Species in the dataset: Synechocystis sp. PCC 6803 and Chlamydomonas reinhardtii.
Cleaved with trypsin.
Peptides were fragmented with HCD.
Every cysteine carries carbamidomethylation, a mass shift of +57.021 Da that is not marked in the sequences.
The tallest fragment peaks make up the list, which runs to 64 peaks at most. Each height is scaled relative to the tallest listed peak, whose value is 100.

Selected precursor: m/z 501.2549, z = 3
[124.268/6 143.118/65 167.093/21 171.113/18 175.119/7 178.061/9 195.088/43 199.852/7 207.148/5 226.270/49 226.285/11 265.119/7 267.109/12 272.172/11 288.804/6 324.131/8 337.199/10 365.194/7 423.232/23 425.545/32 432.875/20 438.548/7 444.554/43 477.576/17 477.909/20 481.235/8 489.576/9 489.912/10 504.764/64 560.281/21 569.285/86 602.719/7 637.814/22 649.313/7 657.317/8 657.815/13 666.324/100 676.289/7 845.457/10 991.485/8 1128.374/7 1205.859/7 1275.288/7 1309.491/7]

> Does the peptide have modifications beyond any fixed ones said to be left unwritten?
No, there is none to report.

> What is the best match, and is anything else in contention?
{"AVGHEYGTTTGRPR": "99%"}

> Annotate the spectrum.
- a2, 143.12
- internal GH-CO, 167.09
- b2, 171.11
- y1, 175.12
- internal GH, 195.09
- internal HE, 267.11
- y2, 272.17
- internal GHE, 324.13
- a4, 337.20
- b4, 365.19
- y8^2, 423.23
- y11^3, 425.55
- y12^3, 444.55
- y13^3, 477.58
- y13^3 13C, 477.91
- y9^2, 504.76
- y10-H2O^2, 560.28
- y10^2, 569.29
- y11^2, 637.81
- y12-H2O^2, 657.32
- y12-NH3^2, 657.82
- y12^2, 666.32
- y8, 845.46
- y9-NH3, 991.49